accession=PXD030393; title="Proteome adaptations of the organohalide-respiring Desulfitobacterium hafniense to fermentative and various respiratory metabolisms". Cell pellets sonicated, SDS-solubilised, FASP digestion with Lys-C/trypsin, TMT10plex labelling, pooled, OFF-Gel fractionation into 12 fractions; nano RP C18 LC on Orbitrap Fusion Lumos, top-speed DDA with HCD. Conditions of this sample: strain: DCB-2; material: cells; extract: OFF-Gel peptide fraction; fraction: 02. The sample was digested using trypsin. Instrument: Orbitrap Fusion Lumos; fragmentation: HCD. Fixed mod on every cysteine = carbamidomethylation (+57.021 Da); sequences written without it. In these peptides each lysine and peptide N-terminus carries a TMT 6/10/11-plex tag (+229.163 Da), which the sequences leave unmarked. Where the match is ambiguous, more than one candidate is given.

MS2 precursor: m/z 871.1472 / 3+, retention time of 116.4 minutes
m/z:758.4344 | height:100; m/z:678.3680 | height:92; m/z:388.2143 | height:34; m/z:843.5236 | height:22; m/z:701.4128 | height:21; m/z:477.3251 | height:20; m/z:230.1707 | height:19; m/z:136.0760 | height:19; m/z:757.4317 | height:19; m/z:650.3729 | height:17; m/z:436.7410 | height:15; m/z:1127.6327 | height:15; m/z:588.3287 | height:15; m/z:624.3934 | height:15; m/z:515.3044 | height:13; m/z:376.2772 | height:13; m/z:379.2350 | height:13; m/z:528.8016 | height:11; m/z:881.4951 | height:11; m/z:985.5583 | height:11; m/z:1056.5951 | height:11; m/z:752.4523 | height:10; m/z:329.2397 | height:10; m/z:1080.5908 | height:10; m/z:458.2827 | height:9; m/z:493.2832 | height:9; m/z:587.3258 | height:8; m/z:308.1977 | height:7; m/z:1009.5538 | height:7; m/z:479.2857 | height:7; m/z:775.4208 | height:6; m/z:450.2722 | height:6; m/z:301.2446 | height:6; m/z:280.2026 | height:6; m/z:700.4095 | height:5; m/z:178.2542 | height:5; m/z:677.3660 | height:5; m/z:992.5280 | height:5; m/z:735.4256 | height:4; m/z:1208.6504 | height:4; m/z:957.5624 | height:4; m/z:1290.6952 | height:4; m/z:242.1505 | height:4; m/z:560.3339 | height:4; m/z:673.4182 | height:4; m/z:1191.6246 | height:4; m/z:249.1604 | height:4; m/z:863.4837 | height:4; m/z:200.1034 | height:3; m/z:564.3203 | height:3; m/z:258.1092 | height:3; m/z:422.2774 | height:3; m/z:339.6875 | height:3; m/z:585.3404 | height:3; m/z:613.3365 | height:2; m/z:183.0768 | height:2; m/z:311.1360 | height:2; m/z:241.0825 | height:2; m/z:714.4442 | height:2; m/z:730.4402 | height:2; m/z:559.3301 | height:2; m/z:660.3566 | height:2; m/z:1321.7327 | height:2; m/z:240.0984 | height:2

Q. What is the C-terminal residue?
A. Lysine, symbol K.

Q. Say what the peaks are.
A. y1 376.28; y2 477.33; y3 624.39; y4 752.45; y5 881.50; y6 1009.55; y7 1080.59; y8 1208.65; y9 1321.73; b1 329.24; b2 458.28; b3 515.30; b4 678.37; b5 775.42; b7 985.56; b8 1056.60; b9 1127.63; b10 1290.70; y4-NH3 735.43; y5-H2O 863.48; y6-NH3 992.53; y8-NH3 1191.62; b4-H2O 660.36; a1 301.24; a4 650.37; a7 957.56; QA internal 200.10; QE-H2O internal 240.10; LQ internal 242.15; QE internal 258.11; PPI internal 308.20; PPIA internal 379.24; PPIAA internal 450.27; PPIAAY internal 613.34; imm(Y) 136.08; tag ion 230.17

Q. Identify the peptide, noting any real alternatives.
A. VEGYPPIAAYLQAQEQFTK - confident